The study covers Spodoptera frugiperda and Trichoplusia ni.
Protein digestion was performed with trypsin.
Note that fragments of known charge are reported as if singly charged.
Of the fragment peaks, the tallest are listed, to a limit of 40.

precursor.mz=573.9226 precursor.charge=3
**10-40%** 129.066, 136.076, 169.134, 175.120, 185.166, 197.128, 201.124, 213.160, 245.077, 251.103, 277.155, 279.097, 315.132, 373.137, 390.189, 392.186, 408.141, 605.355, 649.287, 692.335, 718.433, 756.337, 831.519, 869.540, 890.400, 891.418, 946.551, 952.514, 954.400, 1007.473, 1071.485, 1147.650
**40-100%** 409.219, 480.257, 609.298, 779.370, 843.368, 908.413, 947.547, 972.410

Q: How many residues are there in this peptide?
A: It contains 15 residues.

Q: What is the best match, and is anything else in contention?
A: GAEDYLVESM[Oxidation]EASFR
Est. probability: 99%
Other candidates: none close

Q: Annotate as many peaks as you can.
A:
609.298	y5
843.368	y7
480.257	y4
972.410	y8
409.219	y3
908.413	y8-CH4SO
779.370	y7-CH4SO
136.076	imm(Y)
129.066	b2
1071.485	y9
279.097	internal DY
185.166	internal LV-CO
175.120	y1
373.137	b4
649.287	b6
251.103	internal DY-CO
692.335	y6-CH4SO
756.337	y6
954.400	y8-H2O
245.077	internal ED
277.155	internal YL
408.141	internal EDY
392.186	internal DYL
213.160	internal LV

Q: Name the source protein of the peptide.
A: Translocon-associated protein subunit alpha (LOC118272539, A0A2H1W4W5, Spodoptera frugiperda), residues 102 to 116 (not unique: other genes encoding it, 1).

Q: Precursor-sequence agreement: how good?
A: The theoretical value, m/z 573.9225, yields a relative error of +0.1 ppm.

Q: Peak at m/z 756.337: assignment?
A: The ion y6 gives the peak at m/z 756.337; it corresponds to the last 6 residues (MEASFR), charge 1+.